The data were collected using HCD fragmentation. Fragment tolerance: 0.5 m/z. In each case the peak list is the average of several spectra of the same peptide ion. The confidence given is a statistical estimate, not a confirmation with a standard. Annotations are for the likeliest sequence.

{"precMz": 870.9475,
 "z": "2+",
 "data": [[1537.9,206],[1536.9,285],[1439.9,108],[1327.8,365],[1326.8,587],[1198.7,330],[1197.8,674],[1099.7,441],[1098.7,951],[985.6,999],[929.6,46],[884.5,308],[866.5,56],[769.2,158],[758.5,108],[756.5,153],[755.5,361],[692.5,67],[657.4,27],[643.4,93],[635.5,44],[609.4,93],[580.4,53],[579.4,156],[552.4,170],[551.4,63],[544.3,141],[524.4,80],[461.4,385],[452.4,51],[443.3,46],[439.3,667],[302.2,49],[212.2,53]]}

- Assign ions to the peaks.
  461.4  y5
755.5  y7 +FF
884.5  y8 +E
985.6  y9 +T
1098.7  y10 +I
1197.8  y11 +V
1326.8  y12 +E
1439.9  y13 +L
1536.9  y14 +P
769.2  y14++
302.2  b3 +GM(ox)P
544.3  b5 +LE
643.4  b6 +V
756.5  b7 +I
443.3  y5-H2O
866.5  y8-H2O
1099.7  y10 isotope
1198.7  y11 isotope
1327.8  y12 isotope
1537.9  y14 isotope

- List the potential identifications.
  GM(ox)PLEVITEFFSVGAK
Confidence: 99%